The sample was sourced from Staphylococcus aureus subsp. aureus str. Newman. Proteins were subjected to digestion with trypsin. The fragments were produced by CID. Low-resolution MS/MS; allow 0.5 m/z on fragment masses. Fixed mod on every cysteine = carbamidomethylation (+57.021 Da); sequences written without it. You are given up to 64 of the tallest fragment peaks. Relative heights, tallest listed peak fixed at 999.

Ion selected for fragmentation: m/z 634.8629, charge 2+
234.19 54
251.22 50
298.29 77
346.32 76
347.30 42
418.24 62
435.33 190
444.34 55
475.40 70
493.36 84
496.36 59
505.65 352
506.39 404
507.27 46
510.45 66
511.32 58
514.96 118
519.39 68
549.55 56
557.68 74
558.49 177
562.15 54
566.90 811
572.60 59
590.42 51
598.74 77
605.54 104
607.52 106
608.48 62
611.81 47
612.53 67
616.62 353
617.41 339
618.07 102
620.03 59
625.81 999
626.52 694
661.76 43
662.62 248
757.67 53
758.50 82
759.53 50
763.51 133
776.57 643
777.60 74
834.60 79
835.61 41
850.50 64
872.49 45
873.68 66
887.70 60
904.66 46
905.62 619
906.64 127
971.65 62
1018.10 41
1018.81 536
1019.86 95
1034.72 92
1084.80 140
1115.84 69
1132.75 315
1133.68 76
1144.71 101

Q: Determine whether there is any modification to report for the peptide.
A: Yes, it carries a heavy SILAC label on K1 and a heavy SILAC label on R11.

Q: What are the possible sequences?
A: K(+8)NIENGVAHIR(+10) (prob. 0.99)

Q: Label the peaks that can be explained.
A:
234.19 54 b2-NH3
251.22 50 b2
298.29 77 y2
346.32 76 b3-H2O
347.30 42 none
418.24 62 none
435.33 190 y3
444.34 55 none
475.40 70 b4-H2O
493.36 84 b4
496.36 59 none
505.65 352 none
506.39 404 y4
507.27 46 y4 13C
510.45 66 none
511.32 58 none
514.96 118 none
519.39 68 none
549.55 56 none
557.68 74 none
558.49 177 none
562.15 54 none
566.90 811 y10++
572.60 59 none
590.42 51 b5-NH3
598.74 77 none
605.54 104 y5
607.52 106 b5
608.48 62 none
611.81 47 none
612.53 67 none
616.62 353 none
617.41 339 none
618.07 102 none
620.03 59 none
625.81 999 p-H2O++
626.52 694 none
661.76 43 none
662.62 248 y6
757.67 53 none
758.50 82 none
759.53 50 none
763.51 133 b7
776.57 643 y7
777.60 74 y7 13C
834.60 79 b8
835.61 41 b8 13C
850.50 64 none
872.49 45 none
873.68 66 none
887.70 60 none
904.66 46 none
905.62 619 y8
906.64 127 y8 13C
971.65 62 b9
1018.10 41 none
1018.81 536 y9
1019.86 95 y9 13C
1034.72 92 none
1084.80 140 b10
1115.84 69 none
1132.75 315 y10
1133.68 76 y10 13C
1144.71 101 none

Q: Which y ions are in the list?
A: y2, y3, y4, y5, y6, y7, y8, y9 and y10.

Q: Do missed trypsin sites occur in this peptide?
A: None.

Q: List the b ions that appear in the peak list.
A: b2, b4, b5, b7, b8, b9 and b10.

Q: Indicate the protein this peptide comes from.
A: Small ribosomal subunit protein uS11 (rpsK, A6QJ67), residues 14 to 24.